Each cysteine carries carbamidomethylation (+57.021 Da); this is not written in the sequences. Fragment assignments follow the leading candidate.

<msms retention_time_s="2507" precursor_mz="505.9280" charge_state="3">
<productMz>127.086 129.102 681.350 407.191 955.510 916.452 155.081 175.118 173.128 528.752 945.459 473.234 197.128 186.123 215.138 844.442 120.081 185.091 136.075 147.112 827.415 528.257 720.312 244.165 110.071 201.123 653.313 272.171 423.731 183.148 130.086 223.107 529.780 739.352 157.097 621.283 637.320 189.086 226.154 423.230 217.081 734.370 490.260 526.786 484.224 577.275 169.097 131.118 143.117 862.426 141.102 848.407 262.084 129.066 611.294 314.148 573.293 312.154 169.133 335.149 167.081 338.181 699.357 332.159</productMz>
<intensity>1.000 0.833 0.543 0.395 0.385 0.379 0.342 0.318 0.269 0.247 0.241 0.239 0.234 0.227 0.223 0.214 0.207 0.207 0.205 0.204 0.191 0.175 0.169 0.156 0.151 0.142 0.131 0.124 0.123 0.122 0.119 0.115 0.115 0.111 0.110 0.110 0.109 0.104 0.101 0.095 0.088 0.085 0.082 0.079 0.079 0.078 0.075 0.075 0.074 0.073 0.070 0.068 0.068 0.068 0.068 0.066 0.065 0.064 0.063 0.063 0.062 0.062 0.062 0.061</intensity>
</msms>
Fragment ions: y_1 at 175.118 | y_4 at 490.260 | y_6 at 720.312 | y_7 at 848.407 | y_8 at 945.459 | y_8++ at 473.234 | y_11++ at 637.320 | y_9-H2O++ at 528.257 | y_9-NH3++ at 528.752 | b_3-H2O at 312.154 | a_2 at 215.138
Best hit: ELSLQPKDDTVDR (prob. 99%)
Modifications: none
Backbone bonds with an ion: 6 of 12
Order not shown by the fragments: E1-L2, S3-Q5, T10-D12

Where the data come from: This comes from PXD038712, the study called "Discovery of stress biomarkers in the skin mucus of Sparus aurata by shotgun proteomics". Taxonomy: Sparus aurata. Sample details: material: skin mucus; treatment: hypoxia. Proteolysis: trypsin. The experiment used Q Exactive as its mass spectrometer.